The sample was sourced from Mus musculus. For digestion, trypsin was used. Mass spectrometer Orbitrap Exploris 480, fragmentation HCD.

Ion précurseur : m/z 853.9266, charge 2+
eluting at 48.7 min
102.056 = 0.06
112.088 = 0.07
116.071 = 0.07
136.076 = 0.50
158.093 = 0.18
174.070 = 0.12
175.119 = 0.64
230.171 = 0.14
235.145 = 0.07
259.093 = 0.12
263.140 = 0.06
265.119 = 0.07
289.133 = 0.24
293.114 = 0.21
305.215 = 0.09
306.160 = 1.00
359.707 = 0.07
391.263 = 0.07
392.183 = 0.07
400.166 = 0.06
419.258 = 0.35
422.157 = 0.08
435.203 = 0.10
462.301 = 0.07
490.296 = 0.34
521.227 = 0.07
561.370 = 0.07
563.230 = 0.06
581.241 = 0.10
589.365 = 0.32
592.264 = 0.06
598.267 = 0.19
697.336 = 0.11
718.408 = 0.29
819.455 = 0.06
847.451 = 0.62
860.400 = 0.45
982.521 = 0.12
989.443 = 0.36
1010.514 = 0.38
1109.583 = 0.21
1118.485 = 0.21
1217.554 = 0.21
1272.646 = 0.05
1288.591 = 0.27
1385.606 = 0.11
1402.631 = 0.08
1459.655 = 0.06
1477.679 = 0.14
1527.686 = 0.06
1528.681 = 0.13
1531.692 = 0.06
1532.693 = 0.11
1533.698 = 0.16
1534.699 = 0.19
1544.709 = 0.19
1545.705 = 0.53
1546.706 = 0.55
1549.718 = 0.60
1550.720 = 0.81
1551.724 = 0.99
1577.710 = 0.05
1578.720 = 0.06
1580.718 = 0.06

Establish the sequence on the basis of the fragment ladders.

A precursor at m/z 853.9266 with charge 2+ means a neutral mass of 1705.839 Da.

y series (read from the C-terminus; start 19.018, water plus a proton):
y1 175.119: +156.101 = R
y2 306.160: +131.041 = M
y3 435.203: +129.043 = E
y4 598.267: +163.064 = Y
y5 697.336: +99.069 = V
y6 860.400: +163.064 = Y
y7 989.443: +129.043 = E
y8 1118.485: +129.042 = E
y9 1217.554: +99.069 = V
y10 1288.591: +71.037 = A
Delta mass, final y ion to intact peptide (MH+): 418.25 = N with the terminal +304.21

From a start of one proton (1.007), the b ions read from the N-terminal end:
b1 419.258: +418.251 = N with the terminal +304.21
b2 490.296: +71.038 = A
b3 589.365: +99.069 = V
b4 718.408: +129.043 = E
b5 847.451: +129.043 = E
b6 1010.514: +163.063 = Y
b7 1109.583: +99.069 = V
b8 1272.646: +163.063 = Y
Delta mass, final b ion to full peptide (MH+ minus water): 416.19 = a gap that this step does not resolve

Peptide matched to the spectrum: [TMTpro]-NAVEEYVYEMR, computed mass 1705.831 Da.

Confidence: confident, 99%
Interpreted peaks:
y2+ 306.160
y1+ 175.119
b5+ 847.451
Y immonium 136.076
y6+ 860.400
b6+ 1010.514
y7+ 989.443
b1+ 419.258
b2+ 490.296
b3+ 589.365
b4+ 718.408
y10+ 1288.591
y2-NH3+ 289.133
internal EY 293.114
y9+ 1217.554
y8+ 1118.485
b7+ 1109.583
y4+ 598.267
y1-NH3+ 158.093
internal EE 259.093
a6+ 982.521
y5+ 697.336
y3+ 435.203
y4-NH3+ 581.241
cleaved tag 305.215
internal EEY 422.157
a2+ 462.301
internal VEEY 521.227
R-NH3 immonium 112.088
internal EY-CO 265.119
internal YV-CO 235.145
a1+ 391.263
internal EYV 392.183
a3+ 561.370
internal YV 263.140
a5+ 819.455
E immonium 102.056
b8+ 1272.646